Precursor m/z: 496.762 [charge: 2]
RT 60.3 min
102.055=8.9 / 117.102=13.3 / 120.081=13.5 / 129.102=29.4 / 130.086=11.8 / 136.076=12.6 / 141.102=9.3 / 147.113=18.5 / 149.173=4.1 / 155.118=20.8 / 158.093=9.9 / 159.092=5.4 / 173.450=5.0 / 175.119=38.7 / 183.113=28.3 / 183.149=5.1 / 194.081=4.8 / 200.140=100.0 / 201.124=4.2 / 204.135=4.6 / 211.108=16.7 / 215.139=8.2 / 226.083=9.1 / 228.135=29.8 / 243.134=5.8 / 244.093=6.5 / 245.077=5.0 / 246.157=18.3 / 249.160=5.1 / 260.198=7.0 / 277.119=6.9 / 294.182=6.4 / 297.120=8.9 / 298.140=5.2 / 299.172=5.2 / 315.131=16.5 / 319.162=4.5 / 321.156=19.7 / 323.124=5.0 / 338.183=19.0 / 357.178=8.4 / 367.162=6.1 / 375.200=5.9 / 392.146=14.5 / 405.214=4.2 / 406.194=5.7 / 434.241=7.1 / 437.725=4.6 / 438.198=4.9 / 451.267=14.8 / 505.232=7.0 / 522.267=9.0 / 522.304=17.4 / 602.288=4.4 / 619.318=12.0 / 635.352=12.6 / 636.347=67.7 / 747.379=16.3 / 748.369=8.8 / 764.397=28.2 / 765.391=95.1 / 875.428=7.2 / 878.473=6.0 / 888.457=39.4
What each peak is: 175.12 (y1) | 338.18 (y2) | 451.27 (y3) | 522.30 (y4) | 636.35 (y5) | 765.39 (y6) | 878.47 (y7) | 228.14 (b2) | 357.18 (b3) | 158.09 (y1-NH3) | 321.16 (y2-NH3) | 434.24 (y3-NH3) | 619.32 (y5-NH3) | 747.38 (y6-H2O) | 748.37 (y6-NH3) | 211.11 (b2-NH3) | 200.14 (a2) | 215.14 (int. LE-CO) | 226.08 (int. EN-H2O) | 243.13 (int. LE) | 244.09 (int. EN) | 297.12 (int. ENA-H2O) | 299.17 (int. NAL) | 315.13 (int. ENA) | 102.06 (immonium E) | 136.08 (immonium Y)
Rank 1: NLENALYR
Conf.: 99%
Alternative assignments: nothing close
Theoretical neutral mass: 991.5087 Da
Share of listed intensity explained: 59%
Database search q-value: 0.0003
From protein: Penicillin-binding protein, 1A family (HMPREF0397_2079, D5RFU4)
Protein's organism: Fusobacterium nucleatum
Apparently also in the isolation window: VQELFEAR, charge 2, m/z 496.26; its peaks: 246.16 (y2) | 375.20 (y3) | 522.27 (y4) | 635.35 (y5) | 764.40 (y6)

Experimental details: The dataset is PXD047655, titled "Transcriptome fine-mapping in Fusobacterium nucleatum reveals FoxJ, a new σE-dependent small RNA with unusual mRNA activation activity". The sample under study is from Fusobacterium nucleatum subsp. nucleatum ATCC 23726. Recorded for this sample: strain: ATCC 23726; material: cells; genome: NZ_CP028109.1. enzyme=trypsin. Data were collected with HCD fragmentation on Orbitrap Fusion.